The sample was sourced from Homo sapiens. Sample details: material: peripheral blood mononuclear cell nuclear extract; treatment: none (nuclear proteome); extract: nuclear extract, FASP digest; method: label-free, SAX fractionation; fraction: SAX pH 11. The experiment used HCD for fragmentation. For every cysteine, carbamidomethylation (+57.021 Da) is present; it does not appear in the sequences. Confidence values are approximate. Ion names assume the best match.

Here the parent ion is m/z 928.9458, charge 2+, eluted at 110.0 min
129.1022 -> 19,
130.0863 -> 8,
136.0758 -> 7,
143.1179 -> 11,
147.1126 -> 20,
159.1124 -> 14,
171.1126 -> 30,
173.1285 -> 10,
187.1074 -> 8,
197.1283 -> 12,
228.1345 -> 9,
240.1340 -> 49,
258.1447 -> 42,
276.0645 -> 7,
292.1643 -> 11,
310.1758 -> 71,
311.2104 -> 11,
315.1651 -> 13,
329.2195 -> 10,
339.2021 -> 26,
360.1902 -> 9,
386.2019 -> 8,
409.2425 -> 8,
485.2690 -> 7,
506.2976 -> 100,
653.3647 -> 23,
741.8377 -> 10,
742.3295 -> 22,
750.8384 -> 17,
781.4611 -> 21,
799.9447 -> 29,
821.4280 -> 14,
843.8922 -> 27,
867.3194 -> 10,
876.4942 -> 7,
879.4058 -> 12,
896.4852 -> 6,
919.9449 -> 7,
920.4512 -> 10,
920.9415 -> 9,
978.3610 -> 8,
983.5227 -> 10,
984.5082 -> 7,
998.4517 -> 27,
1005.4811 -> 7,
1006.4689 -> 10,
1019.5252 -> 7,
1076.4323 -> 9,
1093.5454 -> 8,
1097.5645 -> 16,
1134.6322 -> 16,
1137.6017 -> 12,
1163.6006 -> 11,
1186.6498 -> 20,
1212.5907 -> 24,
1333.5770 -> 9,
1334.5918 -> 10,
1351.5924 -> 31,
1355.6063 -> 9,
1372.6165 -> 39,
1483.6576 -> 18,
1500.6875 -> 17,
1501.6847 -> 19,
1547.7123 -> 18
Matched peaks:
y1 +K 147.1126
y2 +Y 310.1758
y3 +V 409.2425
y4 +P 506.2976
y5 +F 653.3647
y6 +K 781.4611
y7 +D 896.4852
y8 +S 983.5227
y9 +N 1097.5645
y10 +D 1212.5907
y11 +C 1372.6165
y12 +Q 1500.6875
y12++ 750.8384
y14++ +SV 843.8922
y15++ +A 879.4058
b2 +VA 171.1126
b3 +S 258.1447
b5 +VQ 485.2690
b10 1076.4323
b12 +KF 1351.5924
b14 +PV 1547.7123
y1-H2O 129.1022
y1-NH3 130.0863
y2-H2O 292.1643
y11-NH3 1355.6063
y12-NH3 1483.6576
y12-H2O++ 741.8377
b3-H2O 240.1340
b4-H2O 339.2021
b12-H2O 1333.5770
a2 143.1179
precursor-H2O++ 919.9449
internal SV-CO 159.1124
internal SV 187.1074
internal PV 197.1283
internal VQ 228.1345
internal CD 276.0645
internal SVQ 315.1651
internal PVY 360.1902
internal ASVQ 386.2019
Y immonium 136.0758
precursor-H2O++ isotope 920.4512
b12-H2O isotope 1334.5918
y12 isotope 1501.6847
Top hit: VASVQCDNSDKFPVYK
Assignment confidence: confident
Elemental formula: C81H125N21O27S; Monoisotopic mass: 1855.8774 Da; Precursor mass error: -0.2 ppm; From protein: Platelet glycoprotein Ib alpha chain (GP1BA, P07359); Protein positions: 259-274; Order not shown by the fragments: none